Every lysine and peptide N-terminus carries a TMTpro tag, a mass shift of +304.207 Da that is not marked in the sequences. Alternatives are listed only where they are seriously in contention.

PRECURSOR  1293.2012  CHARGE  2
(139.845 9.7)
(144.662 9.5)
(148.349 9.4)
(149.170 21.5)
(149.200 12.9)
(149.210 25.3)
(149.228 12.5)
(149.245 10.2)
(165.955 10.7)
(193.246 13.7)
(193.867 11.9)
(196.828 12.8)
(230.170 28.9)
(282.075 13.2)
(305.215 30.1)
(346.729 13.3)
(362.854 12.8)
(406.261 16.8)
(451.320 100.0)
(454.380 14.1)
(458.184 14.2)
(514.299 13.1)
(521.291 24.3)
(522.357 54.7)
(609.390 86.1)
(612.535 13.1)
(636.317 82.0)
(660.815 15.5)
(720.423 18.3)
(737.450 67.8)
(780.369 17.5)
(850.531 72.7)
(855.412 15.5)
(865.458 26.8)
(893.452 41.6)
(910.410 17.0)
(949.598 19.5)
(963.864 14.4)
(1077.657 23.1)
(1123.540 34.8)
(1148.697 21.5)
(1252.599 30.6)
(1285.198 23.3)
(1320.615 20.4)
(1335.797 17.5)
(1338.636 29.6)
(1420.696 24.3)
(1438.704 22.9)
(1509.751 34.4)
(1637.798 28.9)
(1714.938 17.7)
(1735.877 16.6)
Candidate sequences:
#1 TDDSGLTEQSVAQVLQSAK (prob. 0.99)
Modified residues: only the fixed ones
Intensity explained: 60%
Bond coverage: 15 of 18
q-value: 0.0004
Species: Mus musculus
Measured neutral mass: 2584.388 Da
Peak identities: y1 451.320 | y2 522.357 | y3 609.390 | y4 737.450 | y5 850.531 | y6 949.598 | y7 1077.657 | y8 1148.697 | b1 406.261 | b2 521.291 | b3 636.317 | b5 780.369 | b6 893.452 | b8 1123.540 | b10 1338.636 | b14 1735.877 | y4-NH3 720.423 | b10-H2O 1320.615 | a6 865.458 | tag ion 305.215

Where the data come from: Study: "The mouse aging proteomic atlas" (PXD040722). Organism(s): Mus musculus. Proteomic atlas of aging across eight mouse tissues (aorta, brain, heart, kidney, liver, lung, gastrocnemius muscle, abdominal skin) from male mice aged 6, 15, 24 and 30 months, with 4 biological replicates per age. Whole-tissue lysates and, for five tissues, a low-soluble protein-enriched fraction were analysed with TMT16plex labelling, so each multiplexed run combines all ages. Conditions of this sample: strain: C57BL/6J; genotype: wild type; mixed in run: ages 6, 15, 24 and 30 months. The proteins had been digested by trypsin. Acquisition instrument: Orbitrap Fusion Lumos.